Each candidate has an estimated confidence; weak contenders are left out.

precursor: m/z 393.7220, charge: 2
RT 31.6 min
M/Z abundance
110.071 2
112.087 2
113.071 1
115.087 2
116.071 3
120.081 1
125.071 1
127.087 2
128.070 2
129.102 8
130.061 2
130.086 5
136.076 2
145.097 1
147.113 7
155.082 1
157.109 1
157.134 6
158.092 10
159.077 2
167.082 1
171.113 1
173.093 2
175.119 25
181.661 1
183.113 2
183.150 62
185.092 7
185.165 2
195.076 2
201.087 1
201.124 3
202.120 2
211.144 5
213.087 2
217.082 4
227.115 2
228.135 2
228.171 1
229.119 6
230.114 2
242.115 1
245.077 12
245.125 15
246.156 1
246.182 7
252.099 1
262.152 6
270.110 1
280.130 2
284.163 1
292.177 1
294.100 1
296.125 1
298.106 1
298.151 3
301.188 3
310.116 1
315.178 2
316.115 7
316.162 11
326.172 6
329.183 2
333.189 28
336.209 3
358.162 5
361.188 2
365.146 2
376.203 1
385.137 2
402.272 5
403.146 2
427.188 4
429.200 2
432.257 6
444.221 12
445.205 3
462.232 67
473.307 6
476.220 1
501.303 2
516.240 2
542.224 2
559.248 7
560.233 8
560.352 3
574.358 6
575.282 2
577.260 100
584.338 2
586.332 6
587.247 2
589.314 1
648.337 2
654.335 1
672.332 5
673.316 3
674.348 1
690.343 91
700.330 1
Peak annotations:
* 147.113 = y1
* 246.182 = y2
* 402.272 = y4
* 473.307 = y5
* 574.358 = y6
* 336.209 = y7^2
* 213.087 = b2
* 129.102 = y1-H2O
* 130.086 = y1-NH3
* 228.171 = y2-H2O
* 195.076 = b2-H2O
* 296.125 = b3-H2O
* 185.092 = a2
Match: DPTAGVVK
Estimated confidence: 90%
Competing matches: nothing close
Modifications: none; Molecular formula: C34H59N9O12; Calculated mass: 785.4283 Da; Error: +1.4 ppm; Stretches of unproven order: G5-V6

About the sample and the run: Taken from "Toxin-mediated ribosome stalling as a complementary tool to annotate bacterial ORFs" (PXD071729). The sample analysed here came from Mycobacterium tuberculosis H37Rv. Enzyme used for proteolysis: trypsin. Spectrometer: Orbitrap Eclipse.